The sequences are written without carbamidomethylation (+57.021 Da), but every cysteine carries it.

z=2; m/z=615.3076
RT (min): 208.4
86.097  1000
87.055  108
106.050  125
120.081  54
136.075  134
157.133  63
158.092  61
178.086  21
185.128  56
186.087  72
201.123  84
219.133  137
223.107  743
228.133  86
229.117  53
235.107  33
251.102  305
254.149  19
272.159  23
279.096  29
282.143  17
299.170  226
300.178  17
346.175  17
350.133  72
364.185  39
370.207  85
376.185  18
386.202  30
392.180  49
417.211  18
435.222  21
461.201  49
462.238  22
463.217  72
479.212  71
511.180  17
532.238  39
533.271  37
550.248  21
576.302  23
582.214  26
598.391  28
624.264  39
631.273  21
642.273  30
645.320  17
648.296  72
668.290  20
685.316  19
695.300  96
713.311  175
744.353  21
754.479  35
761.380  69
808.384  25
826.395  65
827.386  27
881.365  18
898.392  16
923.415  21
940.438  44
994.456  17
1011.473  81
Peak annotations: y1 +S 106.050, y2 +L 219.133, b2 +SY 251.102, b3 +I 364.185, b4 +D 479.212, b5 +Y 642.273, b6 +A 713.311, b7 +I 826.395, b8 +N 940.438, b9 +A 1011.473, y2-H2O 201.123, y3-H2O 272.159, y4-H2O 386.202, b3-H2O 346.175, b4-H2O 461.201, b5-H2O 624.264, b6-H2O 695.300, b7-H2O 808.384, b8-NH3 923.415, b9-NH3 994.456, a2 223.107, a6 685.316, internal AI-CO 157.133, internal NA-CO 158.092, internal AI 185.128, internal NA 186.087, internal IN 228.133, internal ID 229.117, internal YA 235.107, internal DY 279.096, internal AIN 299.170, internal DYA 350.133, internal AINA 370.207, internal YID 392.180, internal IDYA 463.217, Imm-L/I 86.097, Imm-N 87.055, Imm-Y 136.075
Assignment: SYIDYAINALS (about even) or SYLDYAINALS (about even)

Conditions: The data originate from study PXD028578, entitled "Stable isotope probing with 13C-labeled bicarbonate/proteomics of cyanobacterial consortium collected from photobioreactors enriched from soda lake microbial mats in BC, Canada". Source species: Phormidium sp. OSCR. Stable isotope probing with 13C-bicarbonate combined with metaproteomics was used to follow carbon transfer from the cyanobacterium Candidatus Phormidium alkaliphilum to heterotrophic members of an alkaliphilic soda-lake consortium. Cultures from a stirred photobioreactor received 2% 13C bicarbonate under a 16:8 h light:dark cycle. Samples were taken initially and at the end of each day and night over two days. Sample conditions: material: cell pellet; treatment: 13C-bicarbonate (2% 13C); setting: stirred photobioreactor, 16:8 h light:dark. Enzyme used for proteolysis: trypsin. Fragment spectra were generated by HCD and measured on Q Exactive.